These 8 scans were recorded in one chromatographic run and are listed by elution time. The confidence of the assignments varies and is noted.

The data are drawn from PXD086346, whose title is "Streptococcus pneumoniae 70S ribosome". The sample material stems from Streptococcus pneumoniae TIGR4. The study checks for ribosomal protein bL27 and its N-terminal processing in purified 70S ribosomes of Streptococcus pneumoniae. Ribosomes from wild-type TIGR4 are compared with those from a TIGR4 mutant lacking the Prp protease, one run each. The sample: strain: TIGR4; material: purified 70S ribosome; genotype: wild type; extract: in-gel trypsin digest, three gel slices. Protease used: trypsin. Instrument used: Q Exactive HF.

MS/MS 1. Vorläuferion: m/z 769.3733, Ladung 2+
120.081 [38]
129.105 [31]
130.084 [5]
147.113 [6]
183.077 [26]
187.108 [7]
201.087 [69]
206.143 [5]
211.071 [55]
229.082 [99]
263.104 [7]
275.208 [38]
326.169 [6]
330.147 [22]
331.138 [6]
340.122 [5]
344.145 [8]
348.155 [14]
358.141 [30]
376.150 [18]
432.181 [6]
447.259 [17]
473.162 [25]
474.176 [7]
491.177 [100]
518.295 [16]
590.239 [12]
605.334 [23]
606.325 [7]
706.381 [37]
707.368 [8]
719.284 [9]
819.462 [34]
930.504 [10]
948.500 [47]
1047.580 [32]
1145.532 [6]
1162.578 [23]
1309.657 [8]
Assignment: [Delta:H(2)C(2)]-DSFDVELTSAGDKK, probability 0.90
Monoisotopic mass: 1536.7308 Da; Bonds covered: 11 of 13; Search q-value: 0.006
Interpreted peaks:
120.081,immonium F
130.084,y1-NH3
147.113,y1
201.087,a2
211.071,b2-H2O
229.082,b2
263.104,internal-FD
275.208,y2
344.145,internal-DVE
348.155,a3
358.141,b3-H2O
376.150,b3
447.259,y4
473.162,b4-H2O
491.177,b4
518.295,y5
590.239,b5
605.334,y6
706.381,y7
719.284,b6
819.462,y8
930.504,y9-H2O
948.500,y9
1047.580,y10
1162.578,y11
1309.657,y12

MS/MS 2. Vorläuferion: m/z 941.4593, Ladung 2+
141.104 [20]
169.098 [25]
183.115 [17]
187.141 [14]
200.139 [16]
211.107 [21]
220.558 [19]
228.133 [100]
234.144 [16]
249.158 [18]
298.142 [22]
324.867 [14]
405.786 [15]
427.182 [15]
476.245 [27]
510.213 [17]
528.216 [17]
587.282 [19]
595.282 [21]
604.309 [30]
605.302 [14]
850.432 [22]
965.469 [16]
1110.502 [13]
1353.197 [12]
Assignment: INITDNTMEFVQGGQSK, probability 0.90
Monoisotopic mass: 1880.8938 Da; Bonds covered: 5 of 16; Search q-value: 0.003
Interpreted peaks:
200.139,a2
211.107,b2-NH3
228.133,b2
234.144,y2
476.245,y5
587.282,y6-NH3
604.309,y6
850.432,y8

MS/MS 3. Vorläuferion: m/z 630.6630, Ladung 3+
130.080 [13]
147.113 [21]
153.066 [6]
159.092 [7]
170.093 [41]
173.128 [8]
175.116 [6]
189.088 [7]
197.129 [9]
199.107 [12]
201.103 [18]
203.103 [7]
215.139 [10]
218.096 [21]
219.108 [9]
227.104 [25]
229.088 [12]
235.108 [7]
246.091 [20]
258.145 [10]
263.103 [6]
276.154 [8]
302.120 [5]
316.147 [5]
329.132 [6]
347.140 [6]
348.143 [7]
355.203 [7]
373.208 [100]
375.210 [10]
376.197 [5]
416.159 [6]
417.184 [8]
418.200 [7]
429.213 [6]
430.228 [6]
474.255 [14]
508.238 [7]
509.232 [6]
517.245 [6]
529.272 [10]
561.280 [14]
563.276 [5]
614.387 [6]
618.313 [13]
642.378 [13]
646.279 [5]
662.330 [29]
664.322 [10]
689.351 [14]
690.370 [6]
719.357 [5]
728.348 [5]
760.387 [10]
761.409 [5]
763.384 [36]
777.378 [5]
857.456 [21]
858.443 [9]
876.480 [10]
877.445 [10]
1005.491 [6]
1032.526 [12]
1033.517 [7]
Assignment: RIQMIFQDPAASLNER via the M+1 peak, probability 0.85
Monoisotopic mass: 1887.9625 Da; Bonds covered: 7 of 15; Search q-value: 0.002
Interpreted peaks:
175.116,y1
418.200,y3
618.313,y5
642.378,b5
689.351,y6
760.387,y7
857.456,y8
1032.526,b8

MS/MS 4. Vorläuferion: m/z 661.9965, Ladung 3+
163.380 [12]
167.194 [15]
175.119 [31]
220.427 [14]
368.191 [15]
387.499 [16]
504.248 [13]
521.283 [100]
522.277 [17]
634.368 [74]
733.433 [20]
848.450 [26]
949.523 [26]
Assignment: QKNWEGAGYTDVIGAFAR via the M+1 peak, probability 0.90
Monoisotopic mass: 1981.9646 Da; Bonds covered: 6 of 17; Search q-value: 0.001
Interpreted peaks:
175.119,y1
504.248,y5-NH3
521.283,y5
634.368,y6
733.433,y7
848.450,y8
949.523,y9

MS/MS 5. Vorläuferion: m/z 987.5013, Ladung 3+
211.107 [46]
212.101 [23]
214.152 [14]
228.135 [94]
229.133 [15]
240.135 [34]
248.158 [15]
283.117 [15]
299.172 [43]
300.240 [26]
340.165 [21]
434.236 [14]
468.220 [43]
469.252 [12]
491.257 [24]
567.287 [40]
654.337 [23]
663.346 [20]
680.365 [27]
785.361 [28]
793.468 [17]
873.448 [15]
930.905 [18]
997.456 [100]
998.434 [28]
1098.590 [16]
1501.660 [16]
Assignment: NLAPNQQVLILSDKAEEVPDMYGWTK via the M+1 peak, probability 0.45; or NLAPNQQVLLLSDKAEEVPDMYGWTK via the M+1 peak, probability 0.45
Interpreted peaks for the leading candidate:
211.107,b2-NH3
212.101,internal-PN
228.135,b2
248.158,y2
299.172,b3
434.236,y3
468.220,internal-PNQQ
491.257,y4
567.287,internal-PNQQV
654.337,y5
785.361,y6
997.456,y8

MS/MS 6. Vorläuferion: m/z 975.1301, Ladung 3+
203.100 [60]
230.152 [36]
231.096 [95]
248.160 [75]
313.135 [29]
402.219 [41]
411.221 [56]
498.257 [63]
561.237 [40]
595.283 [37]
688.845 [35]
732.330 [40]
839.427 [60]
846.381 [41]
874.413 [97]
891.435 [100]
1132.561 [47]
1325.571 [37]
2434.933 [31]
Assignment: TEWSGVFAGLDADRYNMAVNNLSYTK via the M+1 peak, probability 0.60
Interpreted peaks:
203.100,a2
230.152,y2-H2O
231.096,b2
248.160,y2
411.221,y3
498.257,y4
561.237,b5
839.427,y7

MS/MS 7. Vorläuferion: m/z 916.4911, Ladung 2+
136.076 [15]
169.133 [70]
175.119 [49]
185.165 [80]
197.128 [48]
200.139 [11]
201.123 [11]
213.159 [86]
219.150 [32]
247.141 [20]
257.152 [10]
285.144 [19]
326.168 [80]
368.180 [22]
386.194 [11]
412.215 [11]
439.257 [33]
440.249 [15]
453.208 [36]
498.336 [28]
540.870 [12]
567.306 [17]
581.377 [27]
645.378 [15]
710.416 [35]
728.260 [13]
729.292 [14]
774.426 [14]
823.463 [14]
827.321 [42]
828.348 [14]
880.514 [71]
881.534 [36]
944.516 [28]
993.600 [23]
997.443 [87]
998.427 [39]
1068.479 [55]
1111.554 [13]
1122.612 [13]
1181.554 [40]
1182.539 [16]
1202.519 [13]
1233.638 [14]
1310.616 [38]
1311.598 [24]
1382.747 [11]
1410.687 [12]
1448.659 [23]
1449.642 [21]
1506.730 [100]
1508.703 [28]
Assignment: VIIPVELAGIVC[Carbamidomethyl]DYDR, probability 0.90
Monoisotopic mass: 1830.9550 Da; Bonds covered: 10 of 15; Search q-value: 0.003
Interpreted peaks:
136.076,immonium Y
175.119,y1
185.165,a2
213.159,b2
326.168,internal-PVE
439.257,internal-IPVE
453.208,y3
728.260,y5
827.321,y6
997.443,y8
1068.479,y9
1181.554,y10
1310.616,y11
1506.730,y13

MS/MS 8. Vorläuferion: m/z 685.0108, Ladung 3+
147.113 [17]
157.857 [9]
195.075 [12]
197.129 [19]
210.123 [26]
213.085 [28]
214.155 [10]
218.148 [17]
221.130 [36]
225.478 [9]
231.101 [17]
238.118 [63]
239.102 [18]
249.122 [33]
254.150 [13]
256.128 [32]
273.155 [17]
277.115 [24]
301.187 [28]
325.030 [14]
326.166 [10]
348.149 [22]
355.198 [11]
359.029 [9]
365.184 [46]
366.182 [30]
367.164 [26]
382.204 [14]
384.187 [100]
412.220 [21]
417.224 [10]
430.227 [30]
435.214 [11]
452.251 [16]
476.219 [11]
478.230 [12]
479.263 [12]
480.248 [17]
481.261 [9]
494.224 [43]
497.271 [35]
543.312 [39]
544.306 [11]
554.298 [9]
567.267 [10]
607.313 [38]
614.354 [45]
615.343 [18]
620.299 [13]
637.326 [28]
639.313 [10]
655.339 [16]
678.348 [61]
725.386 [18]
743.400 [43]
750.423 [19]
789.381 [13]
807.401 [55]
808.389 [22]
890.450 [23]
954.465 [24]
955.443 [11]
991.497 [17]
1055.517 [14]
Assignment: [Acetyl]-VNQIGTLTETFEAIEM[Oxidation]AK, probability 0.75
Interpreted peaks:
147.113,y1
218.148,y2
221.130,internal-TF-CO
238.118,b2-H2O
239.102,b2-NH3
249.122,internal-TF
256.128,b2
301.187,y3-CH4SO
365.184,y3
366.182,b3-H2O
367.164,b3-NH3
384.187,b3
430.227,y4-CH4SO
476.219,y4-H2O
479.263,b4-H2O
480.248,b4-NH3
494.224,y4
497.271,b4
543.312,y5-CH4SO
554.298,b5
607.313,y5
614.354,y6-CH4SO
637.326,b6-H2O
655.339,b6
678.348,y6
750.423,b7-H2O
789.381,y7-H2O
807.401,y7
890.450,y16-H2O++
954.465,y8
1055.517,y9